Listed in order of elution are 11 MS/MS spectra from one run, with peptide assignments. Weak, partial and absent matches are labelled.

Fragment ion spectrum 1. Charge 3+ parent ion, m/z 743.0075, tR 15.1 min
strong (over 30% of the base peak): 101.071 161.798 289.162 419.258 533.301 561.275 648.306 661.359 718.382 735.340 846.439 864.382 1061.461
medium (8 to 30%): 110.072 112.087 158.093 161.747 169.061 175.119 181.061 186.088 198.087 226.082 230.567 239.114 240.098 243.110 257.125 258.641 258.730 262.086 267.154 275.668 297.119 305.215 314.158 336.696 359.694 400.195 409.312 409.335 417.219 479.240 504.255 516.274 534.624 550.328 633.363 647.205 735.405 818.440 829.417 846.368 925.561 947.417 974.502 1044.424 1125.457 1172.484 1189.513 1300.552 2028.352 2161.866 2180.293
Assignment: (tmtpro)-NNQGQQQNM(ox)ESSGSQGGR (prob. 0.99)
Modifications: a TMTpro tag on the N-terminus and oxidation on M9
Explained intensity: 69%
Bonds covered: 15 of 17
Organism: Homo sapiens
Observed mass: 2226.001 Da
Residues the ladder does not order: N8-M9
Ion assignments:
  175.119 y1
  289.162 y3
  417.219 y4
  504.255 y5
  561.275 y6
  648.306 y7
  735.340 y8
  864.382 y9
  1125.457 y11
  419.258 b1
  533.301 b2
  661.359 b3
  718.382 b4
  846.439 b5
  974.502 b6
  158.093 y1-17
  400.195 y4-17
  846.368 y9-18
  947.417 y10-64
  1061.461 y11-64
  1189.513 y12-64
  516.274 b2-17
  829.417 b5-17
  633.363 a3
  818.440 a5
  186.088 int(QG)
  243.110 int(NQ)
  257.125 int(QQ)
  262.086 int(NM(ox))
  101.071 imm(Q)
  112.087 imm(R-17)
  305.215 whole tag

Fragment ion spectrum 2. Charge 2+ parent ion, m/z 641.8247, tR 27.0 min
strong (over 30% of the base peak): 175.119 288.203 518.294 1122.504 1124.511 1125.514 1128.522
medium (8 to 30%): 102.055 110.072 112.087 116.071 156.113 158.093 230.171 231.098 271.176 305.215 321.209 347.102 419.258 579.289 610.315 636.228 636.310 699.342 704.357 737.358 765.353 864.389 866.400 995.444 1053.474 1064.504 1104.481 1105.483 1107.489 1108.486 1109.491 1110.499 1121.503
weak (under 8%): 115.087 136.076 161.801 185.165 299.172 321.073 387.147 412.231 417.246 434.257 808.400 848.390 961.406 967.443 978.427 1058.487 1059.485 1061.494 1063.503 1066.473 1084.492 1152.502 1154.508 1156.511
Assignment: (tmtpro)-NC(cam)GETELR (prob. 0.99)
Modifications: a TMTpro tag on the N-terminus and carbamidomethylation on C2
Explained intensity: 42%
Bonds covered: 7 of 7
Organism: Homo sapiens
Observed mass: 1281.635 Da
Residues the ladder does not order: none
Ion assignments:
  175.119 y1
  288.203 y2
  417.246 y3
  518.294 y4
  704.357 y6
  864.389 y7
  419.258 b1
  579.289 b2
  636.310 b3
  765.353 b4
  866.400 b5
  995.444 b6
  158.093 y1-17
  271.176 y2-17
  848.390 b5-18
  737.358 a4
  967.443 a6
  347.102 int(C(cam)GE)
  102.055 imm(E)
  112.087 imm(R-17)
  305.215 whole tag

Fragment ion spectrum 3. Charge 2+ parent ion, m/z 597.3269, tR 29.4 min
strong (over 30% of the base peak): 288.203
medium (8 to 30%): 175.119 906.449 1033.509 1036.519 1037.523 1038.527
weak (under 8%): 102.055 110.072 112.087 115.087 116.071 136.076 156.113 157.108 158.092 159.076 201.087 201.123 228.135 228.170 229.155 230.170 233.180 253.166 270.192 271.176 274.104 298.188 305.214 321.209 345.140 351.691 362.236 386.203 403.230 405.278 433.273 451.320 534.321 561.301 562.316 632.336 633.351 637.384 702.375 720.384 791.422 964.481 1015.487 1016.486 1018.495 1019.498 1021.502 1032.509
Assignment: (tmtpro)-GAEASADLR (prob. 0.99)
Modifications: a TMTpro tag on the N-terminus
Explained intensity: 66%
Bonds covered: 8 of 8
Organism: Homo sapiens
Observed mass: 1192.639 Da
Residues the ladder does not order: none
Ion assignments:
  175.119 y1
  288.203 y2
  403.230 y3
  561.301 y5
  632.336 y6
  362.236 b1
  433.273 b2
  562.316 b3
  633.351 b4
  720.384 b5
  791.422 b6
  906.449 b7
  157.108 y1-18
  158.092 y1-17
  270.192 y2-18
  271.176 y2-17
  386.203 y3-17
  702.375 b5-18
  405.278 a2
  534.321 a3
  159.076 int(AS)
  201.087 int(AE)
  274.104 int(SAD)
  345.140 int(ASAD)
  102.055 imm(E)
  112.087 imm(R-17)
  305.214 whole tag

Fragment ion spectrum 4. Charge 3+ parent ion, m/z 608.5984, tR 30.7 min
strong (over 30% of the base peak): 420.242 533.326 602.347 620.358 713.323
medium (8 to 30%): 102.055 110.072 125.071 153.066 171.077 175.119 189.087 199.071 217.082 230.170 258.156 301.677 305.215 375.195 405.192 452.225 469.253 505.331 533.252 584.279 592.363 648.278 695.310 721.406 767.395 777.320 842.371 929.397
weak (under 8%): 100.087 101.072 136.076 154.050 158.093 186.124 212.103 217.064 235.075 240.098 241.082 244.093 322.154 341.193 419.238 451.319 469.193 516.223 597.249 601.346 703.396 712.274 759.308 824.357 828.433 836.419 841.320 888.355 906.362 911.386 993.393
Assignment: (tmtpro)-DLSM(ox)SEEDQMM(diox)R (prob. 0.45); (tmtpro)-DLSM(ox)SEEDQM(diox)MR (prob. 0.45)
These differ only in where the modification sits.
Organism: Homo sapiens
Observed mass: 1822.773 Da
Ion assignments (first sequence):
  175.119 y1
  469.193 y3
  597.249 y4
  712.274 y5
  841.320 y6
  420.242 b1
  533.326 b2
  620.358 b3
  767.395 b4
  158.093 y1-17
  602.347 b3-18
  703.396 b4-64
  836.419 b5-18
  505.331 a2
  592.363 a3
  189.087 int(SE-28)
  199.071 int(SE-18)
  217.064 int(SM(ox)-18)
  217.082 int(SE)
  235.075 int(SM(ox))
  244.093 int(DQ)
  101.072 imm(Q)
  102.055 imm(E)
  305.215 whole tag

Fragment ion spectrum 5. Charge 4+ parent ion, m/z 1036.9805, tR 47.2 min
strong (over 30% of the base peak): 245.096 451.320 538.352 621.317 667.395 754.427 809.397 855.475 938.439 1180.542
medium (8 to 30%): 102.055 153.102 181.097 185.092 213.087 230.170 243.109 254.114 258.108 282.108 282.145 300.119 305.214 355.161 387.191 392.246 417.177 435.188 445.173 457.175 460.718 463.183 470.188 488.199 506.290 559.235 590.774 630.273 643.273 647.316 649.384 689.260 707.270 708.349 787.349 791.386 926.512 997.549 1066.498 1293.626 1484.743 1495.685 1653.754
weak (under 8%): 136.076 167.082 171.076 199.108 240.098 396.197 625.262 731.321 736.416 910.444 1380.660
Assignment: (tmtpro)-SNDSTEQNLSDGTPM(ox)PDSYPTTPSSTDAATSESK(tmtpro) via the M+2 peak (prob. 0.95)
Modifications: a TMTpro tag on the N-terminus, oxidation on M15 and a TMTpro tag on K34
Explained intensity: 82%
Bonds covered: 20 of 33
Organism: Homo sapiens
Observed mass: 4143.893 Da (M+2 peak)
Residues the ladder does not order: G12-T13, P14-T22, P23-D27
Ion assignments:
  451.320 y1
  538.352 y2
  667.395 y3
  754.427 y4
  855.475 y5
  926.512 y6
  997.549 y7
  1484.743 y12
  392.246 b1
  506.290 b2
  621.317 b3
  708.349 b4
  809.397 b5
  938.439 b6
  1066.498 b7
  1180.542 b8
  1293.626 b9
  1380.660 b10
  1495.685 b11
  1653.754 b13
  649.384 y3-18
  736.416 y4-18
  791.386 b5-18
  910.444 a6
  167.082 int(PS-18)
  181.097 int(TP-18)
  185.092 int(PS)
  199.108 int(TP)
  213.087 int(PD)
  240.098 int(EQ-18)
  243.109 int(QN)
  245.096 int(PM(ox))
  258.108 int(EQ)
  282.108 int(PDS-18)
  300.119 int(PDS)
  387.191 int(TTPS)
  457.175 int(PM(ox)PD)
  463.183 int(PDSY)
  488.199 int(PSSTD)
  559.235 int(PSSTDA)
  707.270 int(PM(ox)PDSY)
  102.055 imm(E)
  136.076 imm(Y)
  305.214 whole tag

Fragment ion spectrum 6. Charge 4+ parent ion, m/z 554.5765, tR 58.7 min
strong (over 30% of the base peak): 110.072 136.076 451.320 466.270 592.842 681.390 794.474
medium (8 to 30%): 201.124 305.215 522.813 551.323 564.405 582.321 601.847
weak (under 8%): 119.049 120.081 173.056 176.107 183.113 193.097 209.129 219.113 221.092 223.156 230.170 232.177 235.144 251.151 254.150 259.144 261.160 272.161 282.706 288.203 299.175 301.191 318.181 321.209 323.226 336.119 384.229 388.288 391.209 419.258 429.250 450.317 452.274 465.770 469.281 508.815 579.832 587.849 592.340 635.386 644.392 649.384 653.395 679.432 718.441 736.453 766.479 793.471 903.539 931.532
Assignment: (tmtpro)-GGYVLHIGTIYGDLK(tmtpro) via the M+1 peak (prob. 0.99)
Modifications: a TMTpro tag on the N-terminus and a TMTpro tag on K15
Explained intensity: 83%
Bonds covered: 12 of 14
Organism: Homo sapiens
Observed mass: 2214.277 Da (M+1 peak)
Residues the ladder does not order: G1-G2, I10-Y11
Ion assignments:
  451.320 y1
  564.405 y2
  282.706 y2^2+
  679.432 y3
  736.453 y4
  419.258 b2
  582.321 b3
  681.390 b4
  794.474 b5
  931.532 b6
  466.270 b6^2+
  522.813 b7^2+
  551.323 b8^2+
  601.847 b9^2+
  718.441 y4-18
  592.842 b9-18^2+
  649.384 b10-18^2+
  653.395 a4
  766.479 a5
  903.539 a6
  173.056 int(GD)
  193.097 int(GY-28)
  221.092 int(GY)
  223.156 int(LH-28)
  251.151 int(LH)
  254.150 int(IGT-18)
  272.161 int(IGT)
  336.119 int(YGD)
  110.072 imm(H)
  136.076 imm(Y)
  305.215 whole tag

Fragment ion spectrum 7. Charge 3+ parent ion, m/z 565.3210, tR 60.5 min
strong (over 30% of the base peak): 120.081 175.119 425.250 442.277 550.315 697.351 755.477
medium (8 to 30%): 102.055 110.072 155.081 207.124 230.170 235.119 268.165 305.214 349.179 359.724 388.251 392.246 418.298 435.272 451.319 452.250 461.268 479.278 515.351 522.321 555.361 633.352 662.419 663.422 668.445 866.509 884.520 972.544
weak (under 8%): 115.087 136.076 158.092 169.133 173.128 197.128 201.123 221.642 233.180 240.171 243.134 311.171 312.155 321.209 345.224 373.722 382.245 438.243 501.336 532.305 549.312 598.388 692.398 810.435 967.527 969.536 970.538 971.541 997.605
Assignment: (tmtpro)-SSAM(ox)LESLLPGIR (prob. 0.99)
Modifications: a TMTpro tag on the N-terminus and oxidation on M4
Explained intensity: 60%
Bonds covered: 11 of 12
Organism: Homo sapiens
Observed mass: 1692.941 Da
Residues the ladder does not order: G11-I12
Ion assignments:
  175.119 y1
  345.224 y3
  442.277 y4
  221.642 y4^2+
  555.361 y5
  668.445 y6
  755.477 y7
  884.520 y8
  997.605 y9
  392.246 b1
  479.278 b2
  550.315 b3
  697.351 b4
  810.435 b5
  158.092 y1-17
  425.250 y4-17
  866.509 y8-18
  461.268 b2-18
  532.305 b3-18
  633.352 b4-64
  522.321 a3
  155.081 int(PG)
  173.128 int(SL-28)
  201.123 int(SL)
  243.134 int(LE)
  268.165 int(LPG)
  102.055 imm(E)
  305.214 whole tag

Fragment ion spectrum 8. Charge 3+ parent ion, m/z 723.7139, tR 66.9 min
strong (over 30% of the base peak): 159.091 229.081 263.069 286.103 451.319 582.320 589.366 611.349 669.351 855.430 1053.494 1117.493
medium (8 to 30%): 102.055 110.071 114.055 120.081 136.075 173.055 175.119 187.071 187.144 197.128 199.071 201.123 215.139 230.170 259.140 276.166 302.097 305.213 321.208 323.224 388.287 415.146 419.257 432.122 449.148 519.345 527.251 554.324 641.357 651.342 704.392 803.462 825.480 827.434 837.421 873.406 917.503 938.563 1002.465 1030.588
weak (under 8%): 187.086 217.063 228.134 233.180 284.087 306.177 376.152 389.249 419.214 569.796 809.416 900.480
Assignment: (tmtpro)-NYSWM(ox)DIITIC(cam)K(tmtpro) via the M+1 peak (prob. 0.90)
Modifications: a TMTpro tag on the N-terminus, oxidation on M5, carbamidomethylation on C11 and a TMTpro tag on K12
Explained intensity: 57%
Bonds covered: 10 of 11
Organism: Homo sapiens
Observed mass: 2168.120 Da (M+1 peak)
Residues the ladder does not order: T9-I10
Ion assignments:
  451.319 y1
  611.349 y2
  306.177 y2^2+
  825.480 y4
  938.563 y5
  419.257 b1
  582.320 b2
  669.351 b3
  855.430 b4
  1002.465 b5
  1117.493 b6
  651.342 b3-18
  837.421 b4-18
  1053.494 b6-64
  554.324 a2
  641.357 a3
  827.434 a4
  187.144 int(IT-28)
  197.128 int(IT-18)
  215.139 int(IT)
  263.069 int(M(ox)D)
  376.152 int(M(ox)DI)
  449.148 int(WM(ox)D)
  136.075 imm(Y)
  159.091 imm(W)
  305.213 whole tag

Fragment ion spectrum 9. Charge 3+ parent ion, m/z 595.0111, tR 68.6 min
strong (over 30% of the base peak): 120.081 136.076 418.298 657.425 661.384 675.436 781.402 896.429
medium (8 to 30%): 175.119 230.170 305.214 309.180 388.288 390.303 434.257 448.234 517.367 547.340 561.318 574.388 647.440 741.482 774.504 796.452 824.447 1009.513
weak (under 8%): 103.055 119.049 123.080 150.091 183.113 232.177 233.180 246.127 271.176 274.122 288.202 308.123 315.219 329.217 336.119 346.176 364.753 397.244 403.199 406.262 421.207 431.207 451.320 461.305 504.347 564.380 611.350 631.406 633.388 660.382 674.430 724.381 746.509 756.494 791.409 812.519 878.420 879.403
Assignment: (tmtpro)-LVGTVLN(deam)GYLC(cam)LR (prob. 0.90)
Modifications: a TMTpro tag on the N-terminus, deamidation on N7 and carbamidomethylation on C11
Explained intensity: 55%
Bonds covered: 12 of 12
Organism: Homo sapiens
Observed mass: 1782.011 Da
Residues the ladder does not order: none
Ion assignments:
  175.119 y1
  288.202 y2
  448.234 y3
  561.318 y4
  724.381 y5
  781.402 y6
  896.429 y7
  1009.513 y8
  418.298 b1
  517.367 b2
  574.388 b3
  675.436 b4
  774.504 b5
  271.176 y2-17
  431.207 y3-17
  879.403 y7-17
  657.425 b4-18
  756.494 b5-18
  390.303 a1
  647.440 a4
  746.509 a5
  246.127 int(LC(cam)-28)
  274.122 int(LC(cam))
  336.119 int(N(deam)GY)
  136.076 imm(Y)
  305.214 whole tag

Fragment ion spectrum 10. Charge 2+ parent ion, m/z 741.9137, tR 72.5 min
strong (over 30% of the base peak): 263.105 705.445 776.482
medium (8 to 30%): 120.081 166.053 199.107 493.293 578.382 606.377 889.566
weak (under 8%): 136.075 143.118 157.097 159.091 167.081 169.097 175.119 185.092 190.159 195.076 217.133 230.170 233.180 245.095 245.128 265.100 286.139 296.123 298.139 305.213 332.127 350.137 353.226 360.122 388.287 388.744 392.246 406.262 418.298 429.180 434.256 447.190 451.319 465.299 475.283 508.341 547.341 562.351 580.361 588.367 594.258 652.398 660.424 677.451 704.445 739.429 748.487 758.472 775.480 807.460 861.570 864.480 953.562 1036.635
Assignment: (tmtpro)-STIVAIFPSPM(ox) (prob. 0.99)
Modifications: a TMTpro tag on the N-terminus and oxidation on M11
Explained intensity: 82%
Bonds covered: 10 of 10
Organism: Homo sapiens
Observed mass: 1481.813 Da
Residues the ladder does not order: none
Ion assignments:
  166.053 y1
  263.105 y2
  350.137 y3
  447.190 y4
  594.258 y5
  392.246 b1
  493.293 b2
  606.377 b3
  705.445 b4
  776.482 b5
  889.566 b6
  1036.635 b7
  199.107 y2-64
  245.095 y2-18
  286.139 y3-64
  332.127 y3-18
  429.180 y4-18
  475.283 b2-18
  588.367 b3-18
  758.472 b5-18
  465.299 a2
  578.382 a3
  677.451 a4
  748.487 a5
  861.570 a6
  157.097 int(PS-28)
  167.081 int(PS-18)
  185.092 int(PS)
  217.133 int(FP-28)
  245.128 int(FP)
  120.081 imm(F)
  305.213 whole tag

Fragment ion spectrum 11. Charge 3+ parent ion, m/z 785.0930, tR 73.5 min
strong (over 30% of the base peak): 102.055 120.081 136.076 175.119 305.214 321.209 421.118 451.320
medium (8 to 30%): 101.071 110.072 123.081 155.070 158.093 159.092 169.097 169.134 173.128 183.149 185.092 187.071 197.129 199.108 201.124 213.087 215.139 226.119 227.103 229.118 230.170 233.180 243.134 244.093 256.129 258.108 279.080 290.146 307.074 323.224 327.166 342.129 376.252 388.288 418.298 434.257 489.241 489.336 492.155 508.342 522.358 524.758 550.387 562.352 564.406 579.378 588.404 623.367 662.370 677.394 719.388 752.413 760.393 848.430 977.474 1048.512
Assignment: (tmtpro)-EEVGEEAIVELVEN(deam)GK(tmtpro) (prob. 0.99)
Modifications: a TMTpro tag on the N-terminus, deamidation on N14 and a TMTpro tag on K16
Explained intensity: 24%
Bonds covered: 10 of 15
Organism: Homo sapiens
Observed mass: 2352.257 Da
Residues the ladder does not order: E2-V3, I8-V12
Ion assignments:
  451.320 y1
  508.342 y2
  623.367 y3
  752.413 y4
  434.257 b1
  662.370 b3
  719.388 b4
  848.430 b5
  977.474 b6
  1048.512 b7
  102.055 imm(E)
  305.214 whole tag

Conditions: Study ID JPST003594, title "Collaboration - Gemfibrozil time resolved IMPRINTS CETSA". Sample species: Homo sapiens. Time-resolved IMPRINTS-CETSA (thermal shift proteomics) study of PC3 prostate cancer cells treated with 1 mM gemfibrozil, to find proteins whose thermal stability changes over time after treatment. DMSO control and four treatment times (30 min, 2 h, 6 h, 12 h) in three biological replicates were TMT16-multiplexed per heating temperature and fractionated before LC-MS. Experimental condition: strain: PC3; fraction: 18. Cleavage enzyme: trypsin. The peptide ions were fragmented by HCD; the mass spectrometer was Q Exactive.